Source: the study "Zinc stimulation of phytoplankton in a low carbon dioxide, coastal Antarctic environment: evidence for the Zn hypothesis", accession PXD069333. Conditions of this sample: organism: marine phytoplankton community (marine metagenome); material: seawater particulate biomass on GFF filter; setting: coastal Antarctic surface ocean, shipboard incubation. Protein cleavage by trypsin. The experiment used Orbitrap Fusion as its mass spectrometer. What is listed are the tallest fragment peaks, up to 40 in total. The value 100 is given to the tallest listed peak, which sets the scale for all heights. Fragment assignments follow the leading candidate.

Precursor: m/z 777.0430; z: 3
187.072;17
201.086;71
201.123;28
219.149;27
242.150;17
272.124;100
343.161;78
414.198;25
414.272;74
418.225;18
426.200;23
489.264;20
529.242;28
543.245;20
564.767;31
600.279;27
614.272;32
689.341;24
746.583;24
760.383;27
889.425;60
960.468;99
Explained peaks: 201.09 (internal-AE), 201.12 (y2-NH3), 242.15 (internal-AAV), 272.12 (b3), 343.16 (b4), 414.20 (b5), 418.23 (y4), 489.26 (y5), 543.25 (b6), 614.27 (b7), 689.34 (y7), 760.38 (y8), 889.43 (y9), 960.47 (y10)
Sequence: AAEAAEAAATAEAAAVAEAAEAAEAK
Assignment confidence: fairly confident, 90%
Error: -0.4 ppm | Cleavages seen: 11 of 25 | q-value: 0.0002